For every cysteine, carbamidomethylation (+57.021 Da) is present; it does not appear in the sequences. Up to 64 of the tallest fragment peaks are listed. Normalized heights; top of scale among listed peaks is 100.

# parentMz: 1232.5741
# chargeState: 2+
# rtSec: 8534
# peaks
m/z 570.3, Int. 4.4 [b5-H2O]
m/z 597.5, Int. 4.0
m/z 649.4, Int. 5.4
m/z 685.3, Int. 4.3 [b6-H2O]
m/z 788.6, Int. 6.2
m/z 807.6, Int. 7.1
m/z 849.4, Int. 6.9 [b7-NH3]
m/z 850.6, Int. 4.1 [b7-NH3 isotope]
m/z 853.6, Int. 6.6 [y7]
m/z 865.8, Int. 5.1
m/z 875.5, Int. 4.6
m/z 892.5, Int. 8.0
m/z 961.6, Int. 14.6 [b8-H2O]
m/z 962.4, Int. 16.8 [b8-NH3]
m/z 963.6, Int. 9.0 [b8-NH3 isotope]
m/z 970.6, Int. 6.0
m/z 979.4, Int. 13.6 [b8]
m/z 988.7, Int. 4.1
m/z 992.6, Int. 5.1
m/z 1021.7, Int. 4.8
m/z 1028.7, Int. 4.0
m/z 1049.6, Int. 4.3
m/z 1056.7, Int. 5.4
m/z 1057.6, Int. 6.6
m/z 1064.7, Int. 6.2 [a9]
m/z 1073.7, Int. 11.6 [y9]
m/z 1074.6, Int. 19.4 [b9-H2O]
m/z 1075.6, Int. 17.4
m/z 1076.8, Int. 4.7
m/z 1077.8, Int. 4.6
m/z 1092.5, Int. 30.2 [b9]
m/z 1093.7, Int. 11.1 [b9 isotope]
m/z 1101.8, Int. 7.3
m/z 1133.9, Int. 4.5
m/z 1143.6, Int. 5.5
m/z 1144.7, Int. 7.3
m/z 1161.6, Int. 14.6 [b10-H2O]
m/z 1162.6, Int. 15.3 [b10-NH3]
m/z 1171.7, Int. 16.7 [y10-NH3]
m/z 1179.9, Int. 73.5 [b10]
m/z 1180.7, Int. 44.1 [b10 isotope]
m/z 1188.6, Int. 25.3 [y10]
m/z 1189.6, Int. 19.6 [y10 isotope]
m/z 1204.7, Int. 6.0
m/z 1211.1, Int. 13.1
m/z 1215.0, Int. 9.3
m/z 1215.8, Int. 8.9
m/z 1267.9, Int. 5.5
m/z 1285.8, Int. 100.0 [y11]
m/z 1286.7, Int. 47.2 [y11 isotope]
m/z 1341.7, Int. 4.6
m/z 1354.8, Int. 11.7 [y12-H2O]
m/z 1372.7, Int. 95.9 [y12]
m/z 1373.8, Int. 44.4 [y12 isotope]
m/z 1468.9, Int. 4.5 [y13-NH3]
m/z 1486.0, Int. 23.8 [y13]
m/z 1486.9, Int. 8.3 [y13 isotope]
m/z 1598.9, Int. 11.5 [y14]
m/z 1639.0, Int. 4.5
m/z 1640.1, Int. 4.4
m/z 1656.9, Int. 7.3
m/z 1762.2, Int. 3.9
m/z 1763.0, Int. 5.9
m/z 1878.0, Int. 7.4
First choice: EASNWDYLISPN[+0.9840]GYSTEIFTR
Confidence: probable
Modifications: deamidation on N12
Molecular formula: C111H158N26O38
Mass error: +4.3 ppm
Intensity explained: 77%
Cleavages seen: 7 of 20
Protein match: Teichoic acid poly(glycerol phosphate) polymerase (tagF, P13485)
Location: 505-525
Neutral mass: 2463.134 Da

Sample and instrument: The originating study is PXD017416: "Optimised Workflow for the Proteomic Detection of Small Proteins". The analysed material came from Bacillus subtilis subsp. subtilis str. 168. Conditions of this sample: strain: 168 trp+; material: cells; extract: trypsin digest; method: LTQ Orbitrap Elite, CID. Digestion was done with trypsin. Fragmentation was carried out by CID. Fragment m/z values are accurate only to about 0.5.